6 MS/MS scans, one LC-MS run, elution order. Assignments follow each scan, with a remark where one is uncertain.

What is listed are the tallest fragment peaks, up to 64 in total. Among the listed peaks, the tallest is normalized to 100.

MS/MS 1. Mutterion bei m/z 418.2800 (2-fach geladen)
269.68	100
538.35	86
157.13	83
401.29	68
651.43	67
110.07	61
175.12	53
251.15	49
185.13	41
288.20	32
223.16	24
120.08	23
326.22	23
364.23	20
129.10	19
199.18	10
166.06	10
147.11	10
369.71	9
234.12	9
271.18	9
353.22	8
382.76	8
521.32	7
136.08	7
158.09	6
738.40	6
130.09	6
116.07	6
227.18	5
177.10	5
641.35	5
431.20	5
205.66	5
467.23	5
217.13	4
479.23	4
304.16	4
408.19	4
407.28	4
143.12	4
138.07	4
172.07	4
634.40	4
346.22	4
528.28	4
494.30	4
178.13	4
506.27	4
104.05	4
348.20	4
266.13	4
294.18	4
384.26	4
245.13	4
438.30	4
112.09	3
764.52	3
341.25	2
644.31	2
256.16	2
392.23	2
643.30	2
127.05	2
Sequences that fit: unassigned

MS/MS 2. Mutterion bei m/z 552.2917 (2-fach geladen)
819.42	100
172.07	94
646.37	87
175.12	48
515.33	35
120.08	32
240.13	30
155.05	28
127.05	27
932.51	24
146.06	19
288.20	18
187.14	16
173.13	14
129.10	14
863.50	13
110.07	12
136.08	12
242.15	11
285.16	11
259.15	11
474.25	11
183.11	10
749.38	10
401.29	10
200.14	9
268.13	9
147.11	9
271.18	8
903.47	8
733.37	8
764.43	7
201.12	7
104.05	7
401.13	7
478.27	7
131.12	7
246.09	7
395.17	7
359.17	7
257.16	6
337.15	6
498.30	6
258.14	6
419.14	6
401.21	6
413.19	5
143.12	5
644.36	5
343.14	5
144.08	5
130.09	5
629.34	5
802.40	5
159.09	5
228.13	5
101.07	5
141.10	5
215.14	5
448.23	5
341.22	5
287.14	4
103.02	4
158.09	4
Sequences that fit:
* SLGLAVDWSR, probability 60%
* VTGLVDASGER, probability 25%
Different peptides fit this precursor.
Annotation, taking the likeliest candidate:
158.09  y1-NH3
159.09  imm W
173.13  a2
175.12  y1
183.11  b2-H2O
201.12  b2
240.13  b3-H2O
258.14  b3
448.23  y3
733.37  y6
903.47  y8

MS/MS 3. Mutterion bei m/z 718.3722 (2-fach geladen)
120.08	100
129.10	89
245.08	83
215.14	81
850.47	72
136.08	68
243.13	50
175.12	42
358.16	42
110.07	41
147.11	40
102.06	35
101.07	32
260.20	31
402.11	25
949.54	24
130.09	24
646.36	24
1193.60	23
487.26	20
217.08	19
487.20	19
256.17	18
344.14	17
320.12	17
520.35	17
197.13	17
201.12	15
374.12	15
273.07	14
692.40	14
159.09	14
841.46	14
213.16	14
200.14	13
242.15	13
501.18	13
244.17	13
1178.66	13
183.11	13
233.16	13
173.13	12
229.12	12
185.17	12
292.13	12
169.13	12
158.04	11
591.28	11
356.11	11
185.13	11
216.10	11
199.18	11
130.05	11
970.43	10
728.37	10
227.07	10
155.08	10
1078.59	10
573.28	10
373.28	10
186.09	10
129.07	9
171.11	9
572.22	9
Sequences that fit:
* LEDEVGTGDFILK, probability 99%
PTMs: none; Theoretical neutral mass: 1434.7242 Da; Order taken from the database: L1-E2, G6-T7, G8-D9
Annotation:
102.06  imm E
120.08  imm F
129.10  y1-H2O
130.09  y1-NH3
147.11  y1
215.14  a2
216.10  int GTG
243.13  b2
260.20  y2
320.12  int GDF
344.14  int DEV
356.11  int EDE-H2O
358.16  b3
373.28  y3
374.12  int EDE
487.20  b4
520.35  y4
692.40  y6
850.47  y8
949.54  y9
1193.60  y11

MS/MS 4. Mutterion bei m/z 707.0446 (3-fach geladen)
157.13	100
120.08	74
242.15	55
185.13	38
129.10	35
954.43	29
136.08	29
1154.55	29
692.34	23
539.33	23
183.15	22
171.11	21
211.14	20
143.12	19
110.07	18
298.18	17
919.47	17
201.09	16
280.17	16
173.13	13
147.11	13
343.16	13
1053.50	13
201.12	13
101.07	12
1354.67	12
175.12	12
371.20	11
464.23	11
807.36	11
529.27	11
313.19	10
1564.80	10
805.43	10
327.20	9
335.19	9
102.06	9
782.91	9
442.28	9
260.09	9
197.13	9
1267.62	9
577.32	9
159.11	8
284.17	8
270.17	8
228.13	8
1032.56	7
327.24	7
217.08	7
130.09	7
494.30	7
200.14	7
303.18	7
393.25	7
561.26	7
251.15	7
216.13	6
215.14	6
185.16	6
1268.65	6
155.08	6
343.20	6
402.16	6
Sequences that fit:
* TDINKESISVLNDLIETSK, probability 90%
PTMs: none; Theoretical neutral mass: 2118.1056 Da; Order taken from the database: T1-D2, I3-V10, D13-L14, T17-S18
Annotation:
102.06  imm E
129.10  y1-H2O
130.09  y1-NH3
147.11  y1
216.13  y2-H2O
217.08  b2
335.19  y3
464.23  y4
577.32  y5
805.43  y7
919.47  y8
1032.56  y9

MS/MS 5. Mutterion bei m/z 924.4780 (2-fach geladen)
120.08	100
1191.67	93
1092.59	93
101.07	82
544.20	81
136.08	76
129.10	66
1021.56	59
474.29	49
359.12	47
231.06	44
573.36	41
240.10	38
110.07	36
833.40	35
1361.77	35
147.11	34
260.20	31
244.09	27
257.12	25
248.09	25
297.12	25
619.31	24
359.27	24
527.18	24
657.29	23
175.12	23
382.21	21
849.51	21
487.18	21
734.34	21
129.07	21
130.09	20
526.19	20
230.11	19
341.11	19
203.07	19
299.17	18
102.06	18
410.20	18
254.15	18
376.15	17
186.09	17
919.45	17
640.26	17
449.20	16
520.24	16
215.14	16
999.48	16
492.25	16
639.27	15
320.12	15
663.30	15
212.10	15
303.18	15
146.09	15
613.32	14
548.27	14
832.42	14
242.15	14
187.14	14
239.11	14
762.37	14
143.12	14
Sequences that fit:
* DDQQGIVAGDYIVDVLK, probability 99%
PTMs: none; Theoretical neutral mass: 1846.9313 Da; Order taken from the database: G9-D10, Y11-I12
Annotation:
101.07  imm Q
129.07  int AG
129.10  y1-H2O
130.09  y1-NH3
136.08  imm Y
147.11  y1
186.09  int QG
203.07  a2
231.06  b2
244.09  int DQ
257.12  int QQ
260.20  y2
299.17  int QGI
341.11  b3-H2O
359.12  b3
359.27  y3
474.29  y4
487.18  b4
526.19  b5-H2O
527.18  b5-NH3
544.20  b5
573.36  y5
639.27  b6-H2O
640.26  b6-NH3
657.29  b6
849.51  y7
1021.56  y9
1092.59  y10
1191.67  y11
1361.77  y13

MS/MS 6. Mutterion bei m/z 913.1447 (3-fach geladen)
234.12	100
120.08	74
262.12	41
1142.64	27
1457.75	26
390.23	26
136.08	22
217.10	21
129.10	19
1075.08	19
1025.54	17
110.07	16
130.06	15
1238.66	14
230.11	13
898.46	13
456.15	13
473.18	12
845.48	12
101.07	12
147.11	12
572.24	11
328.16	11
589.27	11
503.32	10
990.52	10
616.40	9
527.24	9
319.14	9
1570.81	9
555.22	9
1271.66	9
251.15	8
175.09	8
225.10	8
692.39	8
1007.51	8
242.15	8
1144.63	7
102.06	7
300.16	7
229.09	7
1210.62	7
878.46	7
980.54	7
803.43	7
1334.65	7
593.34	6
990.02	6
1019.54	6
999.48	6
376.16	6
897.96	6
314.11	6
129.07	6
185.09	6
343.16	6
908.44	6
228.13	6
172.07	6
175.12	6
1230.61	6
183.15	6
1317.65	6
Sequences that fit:
* NFGGNVVAAISHLGEEPSINDLIGSVK, probability 99%
PTMs: none; Theoretical neutral mass: 2736.4083 Da; Order taken from the database: N1-F2, N5-V6, A9-I10, S11-H12, G14-E15, P17-I19, N20-D21, G24-V26
Annotation:
102.06  imm E
110.07  imm H
120.08  imm F
129.10  y1-H2O
147.11  y1
185.09  int PS
225.10  int SH
228.13  int IN
229.09  int GGN
234.12  a2
242.15  int VAA
251.15  int HL
262.12  b2
319.14  b3
328.16  int GGNV
343.16  int IND
376.16  b4
390.23  y4
473.18  b5-NH3
503.32  y5
572.24  b6-NH3
589.27  b6
616.40  y6
845.48  y8
897.96  y17++
990.02  y19++
990.52  y19++ isotope
1025.54  y20++
1075.08  y21++
1142.64  y11
1238.66  y25++
1271.66  y12
1457.75  y14
1570.81  y15

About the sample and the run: Proteolysis was carried out with trypsin. The fragmentation method was HCD, and the measurements were made on Q Exactive HF.